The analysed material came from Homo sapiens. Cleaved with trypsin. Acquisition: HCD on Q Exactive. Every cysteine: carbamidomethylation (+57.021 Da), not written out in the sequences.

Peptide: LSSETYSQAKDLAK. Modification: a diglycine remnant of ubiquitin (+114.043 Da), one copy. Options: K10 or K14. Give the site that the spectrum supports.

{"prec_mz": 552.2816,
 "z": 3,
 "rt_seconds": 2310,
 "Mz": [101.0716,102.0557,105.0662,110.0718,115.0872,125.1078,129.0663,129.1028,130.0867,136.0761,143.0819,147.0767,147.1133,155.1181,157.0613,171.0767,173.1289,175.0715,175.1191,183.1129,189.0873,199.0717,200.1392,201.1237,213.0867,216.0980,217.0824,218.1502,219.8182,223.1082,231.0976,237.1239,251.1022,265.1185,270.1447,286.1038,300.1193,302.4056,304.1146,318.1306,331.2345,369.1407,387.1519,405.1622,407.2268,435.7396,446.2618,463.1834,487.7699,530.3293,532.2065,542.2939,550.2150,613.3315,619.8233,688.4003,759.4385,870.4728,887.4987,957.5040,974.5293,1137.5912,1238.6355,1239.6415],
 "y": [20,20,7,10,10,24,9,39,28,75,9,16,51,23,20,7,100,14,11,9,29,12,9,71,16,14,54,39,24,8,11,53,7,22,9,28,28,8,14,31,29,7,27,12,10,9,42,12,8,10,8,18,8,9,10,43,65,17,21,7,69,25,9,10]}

ion(s): y1 at 147.1133, y2 at 218.1502 and y4 at 446.2618 | fits: K10 | does not fit: K14. It sits on K10: LSSETYSQAK(gg)DLAK.

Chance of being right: 0.99
Fragment annotation:
mz,ion
101.0716,imm Q
102.0557,imm E
129.1028,y1-H2O
130.0867,y1-NH3
136.0761,imm Y
147.0767,int SS-CO
147.1133,y1
157.0613,int SS-H2O
173.1289,a2
175.0715,int SS
183.1129,b2-H2O
189.0873,int SE-CO
199.0717,int SE-H2O
200.1392,y2-H2O
201.1237,b2
213.0867,int ET-H2O
216.0980,int SQ
217.0824,int SE
218.1502,y2
223.1082,int YS-CO
231.0976,int ET
237.1239,int TY-CO
251.1022,int YS
265.1185,int TY
270.1447,b3-H2O
286.1038,int SSE-H2O
300.1193,int SET-H2O
304.1146,int SSE
318.1306,int SET
331.2345,y3
405.1622,int SSET
435.7396,y7-NH3^2
446.2618,y4
487.7699,y8^2
542.2939,int AK(gg)DL
619.8233,y10^2
688.4003,y5
759.4385,y6
870.4728,y7-NH3
887.4987,y7
957.5040,y8-NH3
974.5293,y8
1137.5912,y9
1238.6355,y10
1239.6415,y10 13C